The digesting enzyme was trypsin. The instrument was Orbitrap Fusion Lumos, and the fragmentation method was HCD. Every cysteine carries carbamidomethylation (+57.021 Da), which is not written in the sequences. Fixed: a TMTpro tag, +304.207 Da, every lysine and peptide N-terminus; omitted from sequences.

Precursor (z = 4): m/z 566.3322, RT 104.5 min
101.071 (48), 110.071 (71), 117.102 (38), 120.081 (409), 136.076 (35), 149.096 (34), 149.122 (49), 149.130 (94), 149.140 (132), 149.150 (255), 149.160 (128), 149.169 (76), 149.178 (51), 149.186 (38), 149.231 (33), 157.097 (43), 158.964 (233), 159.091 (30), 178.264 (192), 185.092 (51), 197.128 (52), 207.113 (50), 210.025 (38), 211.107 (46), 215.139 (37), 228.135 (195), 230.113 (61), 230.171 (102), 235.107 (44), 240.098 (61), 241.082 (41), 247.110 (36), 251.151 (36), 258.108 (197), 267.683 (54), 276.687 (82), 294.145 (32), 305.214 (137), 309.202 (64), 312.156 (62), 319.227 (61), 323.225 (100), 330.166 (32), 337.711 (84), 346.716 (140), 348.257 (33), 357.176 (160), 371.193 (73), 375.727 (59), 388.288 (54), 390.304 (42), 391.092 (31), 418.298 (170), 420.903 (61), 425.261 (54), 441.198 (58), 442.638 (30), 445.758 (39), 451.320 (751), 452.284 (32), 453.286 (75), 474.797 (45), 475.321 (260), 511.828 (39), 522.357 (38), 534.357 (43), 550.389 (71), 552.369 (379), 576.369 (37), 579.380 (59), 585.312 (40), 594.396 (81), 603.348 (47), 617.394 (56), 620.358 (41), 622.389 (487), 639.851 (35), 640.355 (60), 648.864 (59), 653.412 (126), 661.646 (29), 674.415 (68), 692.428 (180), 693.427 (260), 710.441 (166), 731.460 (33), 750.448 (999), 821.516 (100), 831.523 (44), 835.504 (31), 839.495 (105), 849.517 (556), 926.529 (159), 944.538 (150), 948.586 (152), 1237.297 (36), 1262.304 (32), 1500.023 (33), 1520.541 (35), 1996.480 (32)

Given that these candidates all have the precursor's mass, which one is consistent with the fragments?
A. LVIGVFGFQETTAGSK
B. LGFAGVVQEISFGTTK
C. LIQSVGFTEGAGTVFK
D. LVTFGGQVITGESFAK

LGFAGVVQEISFGTTK (B).

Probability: 0.99
Assigned peaks: {"imm Q": 101.071, "imm F": 120.081, "int. GV": 157.097, "int. SF-CO": 207.113, "int. VQ": 228.135, "int. QE-CO": 230.113, "int. SF": 235.107, "int. QE-H2O": 240.098, "int. QE": 258.108, "y_2-H2O^2+": 267.683, "y_2^2+": 276.687, "intact tag": 305.214, "int. EIS-H2O": 312.156, "int. EIS": 330.166, "y_4-H2O^2+": 346.716, "int. VQE": 357.176, "int. QEI": 371.193, "a_1": 390.304, "b_1": 418.298, "y_1": 451.320, "b_2": 475.321, "y_2-H2O": 534.357, "y_2": 552.369, "a_3": 594.396, "b_3": 622.389, "y_9-H2O^2+": 648.864, "y_3": 653.412, "y_4-H2O": 692.428, "b_4": 693.427, "y_4": 710.441, "b_5": 750.448, "a_6": 821.516, "y_5-H2O": 839.495, "b_6": 849.517, "y_6-H2O": 926.529, "y_6": 944.538, "b_7": 948.586}